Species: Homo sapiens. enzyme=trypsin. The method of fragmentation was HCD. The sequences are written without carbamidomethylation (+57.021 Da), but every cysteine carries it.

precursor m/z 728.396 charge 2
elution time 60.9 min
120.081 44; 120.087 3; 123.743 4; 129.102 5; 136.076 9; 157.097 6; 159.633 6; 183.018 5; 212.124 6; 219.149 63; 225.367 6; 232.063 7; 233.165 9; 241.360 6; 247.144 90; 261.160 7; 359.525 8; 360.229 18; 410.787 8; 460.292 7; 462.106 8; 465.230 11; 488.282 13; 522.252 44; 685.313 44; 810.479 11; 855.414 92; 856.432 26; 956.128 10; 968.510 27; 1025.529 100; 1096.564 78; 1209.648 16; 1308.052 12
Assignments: y5 465.230 | y6 +G 522.252 | y7 +Y 685.313 | y9 +GL 855.414 | y10 +L 968.510 | y11 +G 1025.529 | y12 +A 1096.564 | y13 +I 1209.648 | b2 +VF 247.144 | b3 +I 360.229 | b5 +AG 488.282 | y1-H2O 129.102 | a2 219.149 | a5 460.292 | internal FI-CO 233.165 | internal FI 261.160 | F immonium 120.081 | Y immonium 136.076
Putative peptide: VFIAGLGLYGSSSGK
Confidence: secure
Close rivals: none close
Mods: none | Calculated monoisotopic mass: 1454.7769 Da | Explained intensity: 83% | Bond coverage: 8 of 14 | From protein: BTB/POZ domain-containing protein 6 (BTBD6, Q96KE9) | Residues: 421-435 | Taxon: Homo sapiens | Measured neutral mass: 1454.777 Da | Order taken from the database: V1-F2, G7-L8, S11-K15